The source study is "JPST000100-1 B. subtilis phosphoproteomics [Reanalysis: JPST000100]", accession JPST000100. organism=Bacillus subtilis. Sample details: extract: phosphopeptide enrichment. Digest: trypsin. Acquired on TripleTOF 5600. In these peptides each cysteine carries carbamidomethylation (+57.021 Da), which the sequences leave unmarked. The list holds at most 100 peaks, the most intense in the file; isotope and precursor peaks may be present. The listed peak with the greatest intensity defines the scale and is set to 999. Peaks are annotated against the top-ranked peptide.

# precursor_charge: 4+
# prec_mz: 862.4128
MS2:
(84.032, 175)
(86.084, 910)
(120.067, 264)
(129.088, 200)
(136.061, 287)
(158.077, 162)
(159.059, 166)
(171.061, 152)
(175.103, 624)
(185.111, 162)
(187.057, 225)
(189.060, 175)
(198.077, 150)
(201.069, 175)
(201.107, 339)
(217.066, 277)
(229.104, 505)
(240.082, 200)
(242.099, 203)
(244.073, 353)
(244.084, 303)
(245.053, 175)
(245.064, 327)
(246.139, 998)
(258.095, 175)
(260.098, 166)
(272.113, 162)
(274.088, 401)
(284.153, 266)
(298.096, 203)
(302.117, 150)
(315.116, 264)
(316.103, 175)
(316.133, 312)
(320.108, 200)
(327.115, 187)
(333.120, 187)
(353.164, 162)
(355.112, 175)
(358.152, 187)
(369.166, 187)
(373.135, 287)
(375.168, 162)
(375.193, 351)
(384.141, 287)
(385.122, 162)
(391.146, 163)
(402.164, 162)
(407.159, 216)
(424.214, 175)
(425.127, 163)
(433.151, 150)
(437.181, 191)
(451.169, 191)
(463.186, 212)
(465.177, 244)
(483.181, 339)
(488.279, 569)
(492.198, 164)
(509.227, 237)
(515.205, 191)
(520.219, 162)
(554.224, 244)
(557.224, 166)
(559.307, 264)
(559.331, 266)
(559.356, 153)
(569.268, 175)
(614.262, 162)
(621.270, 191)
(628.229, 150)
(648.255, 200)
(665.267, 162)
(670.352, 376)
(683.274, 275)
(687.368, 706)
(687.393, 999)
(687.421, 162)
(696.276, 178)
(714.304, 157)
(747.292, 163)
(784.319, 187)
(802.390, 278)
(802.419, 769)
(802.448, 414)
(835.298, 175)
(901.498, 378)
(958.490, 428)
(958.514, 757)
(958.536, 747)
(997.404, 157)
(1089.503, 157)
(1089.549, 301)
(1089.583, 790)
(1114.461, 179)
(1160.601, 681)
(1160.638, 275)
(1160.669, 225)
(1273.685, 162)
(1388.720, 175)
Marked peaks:
m/z 373.135: int. DEQ
m/z 375.193: y3
m/z 402.164: int. QSAD
m/z 463.186: int. FDAE
m/z 465.177: b4-H2O
m/z 483.181: b4
m/z 488.279: y4
m/z 554.224: b5
m/z 559.331: y5
m/z 665.267: b6-H2O
m/z 683.274: b6
m/z 687.421: y6
m/z 784.319: b7
m/z 802.448: y7
m/z 901.498: y8
m/z 958.536: y9
m/z 1089.583: y10
m/z 1114.461: b10
m/z 1160.601: y11
m/z 1273.685: y12
m/z 1388.720: y13
Top hit: YGFDAETCAVLTSIDEQSADIAMGVDKALEAR
Match confidence: 90%
Other candidates: YGFDAETCAVLTSIDEQSADIAMGVDQALEAR [10%]
Mods: only the fixed ones
Molecular formula: C146H232N38O54S2
Theoretical neutral mass: 3445.6018 Da
Precursor error: +5.9 ppm
Matched intensity: 25%
Cleavages seen: 16 of 31
Species: Bacillus subtilis
Order not fixed by the main ion series: Y1-D4, C8-V10, L11-A19, E30-R32